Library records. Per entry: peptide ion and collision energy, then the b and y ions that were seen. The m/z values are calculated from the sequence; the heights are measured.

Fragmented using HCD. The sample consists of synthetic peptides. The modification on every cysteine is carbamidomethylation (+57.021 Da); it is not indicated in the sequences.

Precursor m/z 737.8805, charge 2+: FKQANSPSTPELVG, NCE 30
<pre>
m/z = 175.108, relInt = 0.62, ion = y2
m/z = 276.171, relInt = 0.27, ion = b2
m/z = 288.192, relInt = 0.15, ion = y3
m/z = 404.229, relInt = 0.13, ion = b3
m/z = 475.266, relInt = 0.13, ion = b4
m/z = 514.287, relInt = 0.58, ion = y5
m/z = 589.309, relInt = 0.25, ion = b5
m/z = 594.288, relInt = 0.53, ion = b11^2
m/z = 615.335, relInt = 0.12, ion = y6
m/z = 650.830, relInt = 0.22, ion = b12^2
m/z = 676.341, relInt = 0.57, ion = b6
m/z = 799.420, relInt = 0.17, ion = y8
m/z = 961.474, relInt = 1.00, ion = b9
m/z = 1187.569, relInt = 0.97, ion = b11
m/z = 1300.653, relInt = 0.58, ion = b12
</pre>

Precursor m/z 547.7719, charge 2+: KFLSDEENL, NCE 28
<pre>
m/z = 132.102, relInt = 0.66, ion = y1
m/z = 246.145, relInt = 0.40, ion = y2
m/z = 276.171, relInt = 0.11, ion = b2
m/z = 389.255, relInt = 0.51, ion = b3
m/z = 425.203, relInt = 0.07, ion = b7^2
m/z = 476.287, relInt = 0.12, ion = b4
m/z = 482.225, relInt = 0.07, ion = b8^2
m/z = 591.314, relInt = 0.22, ion = b5
m/z = 720.356, relInt = 0.60, ion = b6
m/z = 819.373, relInt = 0.05, ion = y7
m/z = 849.399, relInt = 0.87, ion = b7
m/z = 963.442, relInt = 1.00, ion = b8
</pre>

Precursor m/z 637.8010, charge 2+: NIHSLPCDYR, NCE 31
<pre>
m/z = 175.119, relInt = 0.06, ion = y1
m/z = 228.134, relInt = 0.05, ion = b2
m/z = 338.182, relInt = 0.97, ion = y2
m/z = 365.193, relInt = 0.30, ion = b3
m/z = 452.225, relInt = 0.16, ion = b4
m/z = 453.209, relInt = 0.01, ion = y3
m/z = 524.237, relInt = 0.98, ion = y8^2
m/z = 565.309, relInt = 0.10, ion = b5
m/z = 580.779, relInt = 0.05, ion = y9^2
m/z = 613.240, relInt = 0.01, ion = y4
m/z = 710.293, relInt = 0.87, ion = y5
m/z = 823.377, relInt = 0.33, ion = y6
m/z = 910.409, relInt = 1.00, ion = y7
m/z = 937.420, relInt = 0.10, ion = b8
m/z = 1047.468, relInt = 0.47, ion = y8
</pre>

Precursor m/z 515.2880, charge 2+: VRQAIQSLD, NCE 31
<pre>
m/z = 134.045, relInt = 0.11, ion = y1
m/z = 247.129, relInt = 0.30, ion = y2
m/z = 256.177, relInt = 0.06, ion = b2
m/z = 284.682, relInt = 0.04, ion = b5^2
m/z = 334.161, relInt = 0.09, ion = y3
m/z = 348.711, relInt = 0.20, ion = b6^2
m/z = 392.227, relInt = 0.34, ion = b7^2
m/z = 455.272, relInt = 0.20, ion = b4
m/z = 462.219, relInt = 0.07, ion = y4
m/z = 568.357, relInt = 0.67, ion = b5
m/z = 696.415, relInt = 0.74, ion = b6
m/z = 783.447, relInt = 1.00, ion = b7
m/z = 896.531, relInt = 0.08, ion = b8
</pre>

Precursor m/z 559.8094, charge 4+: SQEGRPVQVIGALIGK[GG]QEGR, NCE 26
<pre>
m/z = 216.098, relInt = 0.49, ion = b2
m/z = 232.140, relInt = 0.09, ion = y2
m/z = 345.140, relInt = 0.06, ion = b3
m/z = 361.183, relInt = 0.06, ion = y3
m/z = 366.193, relInt = 0.04, ion = y5^2
m/z = 394.704, relInt = 0.21, ion = y6^2
m/z = 441.725, relInt = 0.13, ion = b8^2
m/z = 451.246, relInt = 0.17, ion = y7^2
m/z = 489.242, relInt = 0.15, ion = y4
m/z = 491.259, relInt = 0.15, ion = b9^2
m/z = 507.788, relInt = 0.04, ion = y8^2
m/z = 543.307, relInt = 0.09, ion = y9^2
m/z = 571.817, relInt = 0.29, ion = y10^2
m/z = 576.312, relInt = 0.08, ion = b11^2
m/z = 611.831, relInt = 0.19, ion = b12^2
m/z = 628.359, relInt = 0.21, ion = y11^2
m/z = 631.366, relInt = 0.34, ion = y17^3
m/z = 668.373, relInt = 0.08, ion = b13^2
m/z = 669.032, relInt = 0.06, ion = b18^3
m/z = 674.380, relInt = 1.00, ion = y18^3
m/z = 677.894, relInt = 0.09, ion = y12^2
m/z = 731.379, relInt = 0.10, ion = y5
m/z = 788.401, relInt = 0.62, ion = y6
m/z = 901.485, relInt = 0.23, ion = y7
m/z = 981.511, relInt = 0.08, ion = b9
m/z = 1142.628, relInt = 0.05, ion = y10
</pre>

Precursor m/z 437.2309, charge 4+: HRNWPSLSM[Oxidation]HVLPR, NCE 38
<pre>
m/z = 147.587, relInt = 0.08, ion = b2^2
m/z = 175.119, relInt = 0.74, ion = y1
m/z = 204.609, relInt = 0.14, ion = b3^2
m/z = 272.172, relInt = 0.69, ion = y2
m/z = 294.167, relInt = 0.20, ion = b2
m/z = 297.648, relInt = 0.29, ion = b4^2
m/z = 311.195, relInt = 0.32, ion = y5^2
m/z = 346.175, relInt = 0.09, ion = b5^2
m/z = 384.713, relInt = 0.02, ion = y6^2
m/z = 385.256, relInt = 0.89, ion = y3
m/z = 389.691, relInt = 0.26, ion = b6^2
m/z = 408.210, relInt = 0.35, ion = b3
m/z = 446.233, relInt = 0.10, ion = b7^2
m/z = 484.324, relInt = 1.00, ion = y4
m/z = 484.771, relInt = 0.02, ion = y8^2
m/z = 489.749, relInt = 0.18, ion = b8^2
m/z = 563.267, relInt = 0.03, ion = b9^2
m/z = 594.290, relInt = 0.38, ion = b4
m/z = 621.383, relInt = 0.35, ion = y5
m/z = 778.374, relInt = 0.10, ion = b6
m/z = 855.451, relInt = 0.02, ion = y7
m/z = 891.458, relInt = 0.03, ion = b7
m/z = 1125.526, relInt = 0.02, ion = b9
</pre>

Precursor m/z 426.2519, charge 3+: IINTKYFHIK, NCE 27
<pre>
m/z = 147.113, relInt = 0.18, ion = y1
m/z = 227.175, relInt = 0.11, ion = b2
m/z = 260.197, relInt = 0.12, ion = y2
m/z = 341.218, relInt = 0.01, ion = b3
m/z = 354.197, relInt = 0.01, ion = y5^2
m/z = 397.256, relInt = 0.07, ion = y3
m/z = 418.245, relInt = 0.08, ion = y6^2
m/z = 468.769, relInt = 0.16, ion = y7^2
m/z = 509.279, relInt = 0.06, ion = b8^2
m/z = 525.790, relInt = 0.95, ion = y8^2
m/z = 544.324, relInt = 0.10, ion = y4
m/z = 582.332, relInt = 1.00, ion = y9^2
m/z = 707.388, relInt = 0.27, ion = y5
m/z = 835.482, relInt = 0.13, ion = y6
m/z = 936.530, relInt = 0.10, ion = y7
m/z = 1017.552, relInt = 0.04, ion = b8
m/z = 1050.573, relInt = 0.02, ion = y8
</pre>

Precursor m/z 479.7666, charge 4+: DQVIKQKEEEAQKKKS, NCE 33
<pre>
m/z = 106.050, relInt = 0.24, ion = y1
m/z = 234.145, relInt = 0.19, ion = y2
m/z = 244.093, relInt = 0.82, ion = b2
m/z = 343.161, relInt = 0.18, ion = b3
m/z = 345.219, relInt = 0.18, ion = y6^2
m/z = 362.240, relInt = 0.11, ion = y3
m/z = 409.740, relInt = 0.05, ion = y7^2
m/z = 433.558, relInt = 0.06, ion = b11^3
m/z = 456.245, relInt = 0.13, ion = b4
m/z = 474.261, relInt = 0.12, ion = y8^2
m/z = 487.607, relInt = 0.33, ion = y12^3
m/z = 490.335, relInt = 0.08, ion = y4
m/z = 525.302, relInt = 0.66, ion = y13^3
m/z = 538.783, relInt = 0.17, ion = y9^2
m/z = 558.325, relInt = 1.00, ion = y14^3
m/z = 602.830, relInt = 0.16, ion = y10^2
m/z = 604.339, relInt = 0.10, ion = b15^3
m/z = 618.393, relInt = 0.04, ion = y5
m/z = 649.833, relInt = 0.05, ion = b11^2
m/z = 666.859, relInt = 0.17, ion = y11^2
m/z = 730.907, relInt = 0.42, ion = y12^2
m/z = 787.449, relInt = 0.05, ion = y13^2
</pre>

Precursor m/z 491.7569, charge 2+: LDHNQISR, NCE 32
<pre>
m/z = 175.119, relInt = 0.15, ion = y1
m/z = 229.118, relInt = 0.03, ion = b2
m/z = 262.151, relInt = 0.09, ion = y2
m/z = 366.177, relInt = 0.13, ion = b3
m/z = 375.235, relInt = 0.07, ion = y3
m/z = 377.701, relInt = 1.00, ion = y6^2
m/z = 435.215, relInt = 0.45, ion = y7^2
m/z = 480.220, relInt = 0.04, ion = b4
m/z = 503.294, relInt = 0.16, ion = y4
m/z = 608.279, relInt = 0.04, ion = b5
m/z = 617.337, relInt = 0.53, ion = y5
m/z = 721.363, relInt = 0.02, ion = b6
m/z = 754.395, relInt = 0.12, ion = y6
m/z = 869.422, relInt = 0.07, ion = y7
</pre>

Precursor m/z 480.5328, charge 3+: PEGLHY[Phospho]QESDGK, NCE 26
<pre>
m/z = 147.113, relInt = 0.13, ion = y1
m/z = 204.134, relInt = 0.75, ion = y2
m/z = 227.103, relInt = 0.17, ion = b2
m/z = 267.637, relInt = 0.14, ion = b5^2
m/z = 284.124, relInt = 0.03, ion = b3
m/z = 319.161, relInt = 0.02, ion = y3
m/z = 389.152, relInt = 0.10, ion = b6^2
m/z = 397.208, relInt = 0.05, ion = b4
m/z = 406.193, relInt = 0.10, ion = y4
m/z = 453.181, relInt = 0.17, ion = b7^2
m/z = 517.703, relInt = 0.19, ion = b8^2
m/z = 522.195, relInt = 0.19, ion = y8^2
m/z = 534.267, relInt = 0.12, ion = b5
m/z = 535.236, relInt = 0.08, ion = y5
m/z = 561.219, relInt = 0.09, ion = b9^2
m/z = 578.737, relInt = 0.06, ion = y9^2
m/z = 607.248, relInt = 0.82, ion = y10^2
m/z = 618.732, relInt = 1.00, ion = b10^2
m/z = 647.243, relInt = 0.02, ion = b11^2
m/z = 671.769, relInt = 0.53, ion = y11^2
m/z = 777.297, relInt = 0.03, ion = b6
m/z = 905.355, relInt = 0.03, ion = b7
m/z = 906.324, relInt = 0.18, ion = y7
</pre>

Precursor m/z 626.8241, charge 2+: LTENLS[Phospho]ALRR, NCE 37
<pre>
m/z = 175.119, relInt = 1.00, ion = y1
m/z = 215.139, relInt = 0.24, ion = b2
m/z = 331.220, relInt = 0.04, ion = y2
m/z = 458.225, relInt = 0.11, ion = b4
</pre>

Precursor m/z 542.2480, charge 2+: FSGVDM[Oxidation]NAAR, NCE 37
<pre>
m/z = 175.119, relInt = 0.40, ion = y1
m/z = 235.108, relInt = 0.40, ion = b2
m/z = 246.156, relInt = 0.22, ion = y2
m/z = 289.639, relInt = 0.03, ion = y5^2
m/z = 292.129, relInt = 0.22, ion = b3
m/z = 317.193, relInt = 0.35, ion = y3
m/z = 347.153, relInt = 0.07, ion = y6^2
m/z = 396.687, relInt = 0.03, ion = y7^2
m/z = 431.236, relInt = 0.42, ion = y4
m/z = 578.271, relInt = 0.40, ion = y5
m/z = 693.298, relInt = 1.00, ion = y6
m/z = 792.367, relInt = 0.08, ion = y7
m/z = 849.388, relInt = 0.46, ion = y8
m/z = 936.420, relInt = 0.29, ion = y9
</pre>

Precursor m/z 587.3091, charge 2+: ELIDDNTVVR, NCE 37
<pre>
m/z = 175.119, relInt = 0.19, ion = y1
m/z = 243.134, relInt = 0.25, ion = b2
m/z = 274.187, relInt = 0.10, ion = y2
m/z = 373.256, relInt = 0.07, ion = y3
m/z = 474.303, relInt = 0.09, ion = y4
m/z = 588.346, relInt = 0.38, ion = y5
m/z = 703.373, relInt = 0.41, ion = y6
m/z = 801.362, relInt = 0.10, ion = b7
m/z = 818.400, relInt = 1.00, ion = y7
m/z = 931.484, relInt = 0.51, ion = y8
m/z = 1044.568, relInt = 0.01, ion = y9
</pre>

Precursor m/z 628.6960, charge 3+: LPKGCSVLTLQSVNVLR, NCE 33
<pre>
m/z = 175.119, relInt = 0.17, ion = y1
m/z = 211.144, relInt = 0.05, ion = b2
m/z = 288.203, relInt = 0.08, ion = y2
m/z = 339.239, relInt = 0.02, ion = b3
m/z = 387.271, relInt = 0.06, ion = y3
m/z = 478.765, relInt = 0.08, ion = b9^2
m/z = 501.314, relInt = 0.34, ion = y4
m/z = 535.307, relInt = 0.02, ion = b10^2
m/z = 556.291, relInt = 0.04, ion = b5
m/z = 600.383, relInt = 0.29, ion = y5
m/z = 643.323, relInt = 0.09, ion = b6
m/z = 687.415, relInt = 1.00, ion = y6
m/z = 742.392, relInt = 0.38, ion = b7
m/z = 815.473, relInt = 0.94, ion = y7
m/z = 837.472, relInt = 0.02, ion = y15^2
m/z = 855.476, relInt = 0.18, ion = b8
m/z = 928.557, relInt = 0.27, ion = y8
m/z = 956.523, relInt = 0.24, ion = b9
m/z = 1029.605, relInt = 0.26, ion = y9
m/z = 1069.607, relInt = 0.08, ion = b10
m/z = 1142.689, relInt = 0.06, ion = y10
</pre>